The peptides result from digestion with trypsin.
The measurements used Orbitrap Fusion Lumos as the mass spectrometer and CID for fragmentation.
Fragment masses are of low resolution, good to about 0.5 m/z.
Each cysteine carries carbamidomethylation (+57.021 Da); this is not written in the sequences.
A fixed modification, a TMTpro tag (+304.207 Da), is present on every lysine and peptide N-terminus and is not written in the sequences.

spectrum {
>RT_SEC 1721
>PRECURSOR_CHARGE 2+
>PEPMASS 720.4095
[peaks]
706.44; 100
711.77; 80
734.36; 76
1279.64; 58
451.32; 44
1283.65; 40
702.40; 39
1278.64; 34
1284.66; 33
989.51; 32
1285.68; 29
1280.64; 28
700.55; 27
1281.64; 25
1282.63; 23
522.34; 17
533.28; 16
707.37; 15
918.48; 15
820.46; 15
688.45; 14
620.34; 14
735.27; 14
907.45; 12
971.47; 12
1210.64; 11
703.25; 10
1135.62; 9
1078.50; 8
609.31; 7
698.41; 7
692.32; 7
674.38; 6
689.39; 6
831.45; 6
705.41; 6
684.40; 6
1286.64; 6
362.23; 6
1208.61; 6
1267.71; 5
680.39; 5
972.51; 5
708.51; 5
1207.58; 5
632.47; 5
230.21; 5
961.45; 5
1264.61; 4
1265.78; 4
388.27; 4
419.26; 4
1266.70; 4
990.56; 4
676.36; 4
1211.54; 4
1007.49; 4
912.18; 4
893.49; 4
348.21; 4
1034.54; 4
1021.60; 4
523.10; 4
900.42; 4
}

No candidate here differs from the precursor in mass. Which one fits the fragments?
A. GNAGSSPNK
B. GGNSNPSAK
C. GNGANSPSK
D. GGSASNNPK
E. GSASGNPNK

B.

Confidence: secure, 99%
Ions assigned: b1 at 362.23, b2 at 419.26, y1 at 451.32, y2 at 522.34, b3 at 533.28, y3 at 609.31, b4 at 620.34, y4-18 at 688.45, y4 at 706.44, y4 iso1 at 707.37, precursor-18^2+ at 711.77, b5 at 734.36, b5 iso1 at 735.27, y5 at 820.46, b6 at 831.45, b7-18 at 900.42, y6 at 907.45, b7 at 918.48, a8 at 961.45, b8-18 at 971.47, b8 at 989.51, b8 iso1 at 990.56, y7 at 1021.60, y8 at 1078.50